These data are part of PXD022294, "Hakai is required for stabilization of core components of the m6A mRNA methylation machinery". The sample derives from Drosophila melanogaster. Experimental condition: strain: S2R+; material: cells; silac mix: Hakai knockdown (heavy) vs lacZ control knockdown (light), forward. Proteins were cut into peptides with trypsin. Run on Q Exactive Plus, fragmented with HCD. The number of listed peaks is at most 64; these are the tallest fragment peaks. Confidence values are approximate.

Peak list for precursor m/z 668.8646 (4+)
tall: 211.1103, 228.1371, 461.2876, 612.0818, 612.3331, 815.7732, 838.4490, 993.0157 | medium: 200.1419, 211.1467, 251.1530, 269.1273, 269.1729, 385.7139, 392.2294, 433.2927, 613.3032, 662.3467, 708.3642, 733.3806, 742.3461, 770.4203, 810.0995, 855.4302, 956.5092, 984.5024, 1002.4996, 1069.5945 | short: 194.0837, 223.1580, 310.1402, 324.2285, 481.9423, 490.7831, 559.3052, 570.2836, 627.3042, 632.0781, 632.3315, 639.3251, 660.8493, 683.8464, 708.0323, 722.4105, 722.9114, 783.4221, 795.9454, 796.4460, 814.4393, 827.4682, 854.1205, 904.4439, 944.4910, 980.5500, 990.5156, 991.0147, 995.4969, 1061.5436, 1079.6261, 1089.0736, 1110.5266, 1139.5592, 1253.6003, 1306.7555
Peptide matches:
* LNPLLHPPDPIVINHFIESGAENK(+8.01) (prob. 99%)
Precursor error: +3.0 ppm | Bond coverage: 15 of 23 | From protein: Brahma-associated protein of 60 kDa (Bap60, Q9VYG2) | Precursor neutral mass: 2671.429 Da
Annotation: a2 at 200.1419; b2-NH3 at 211.1103; b2 at 228.1371; internal LH at 251.1530; y2 at 269.1729; internal PPD at 310.1402; internal PLL at 324.2285; internal PLLH at 461.2876; y15^3+ at 559.3052; y10^2+ at 570.2836; y22^4+ at 612.0818; y22^4+ M+1 at 612.3331; y6 at 613.3032; y11^2+ at 627.3042; y18^3+ at 662.3467; y12^2+ at 683.8464; y19^3+ at 708.0323; y19^3+ M+1 at 708.3642; y13^2+ at 733.3806; y7 at 742.3461; y21^3+ at 783.4221; y22^3+ at 815.7732; b15-NH3^2+ at 827.4682; y15^2+ at 838.4490; y8 at 855.4302; y17^2+ at 944.4910; y18^2+ at 993.0157; y9 at 1002.4996; y19^2+ at 1061.5436; y10 at 1139.5592; y11 at 1253.6003; b12 at 1306.7555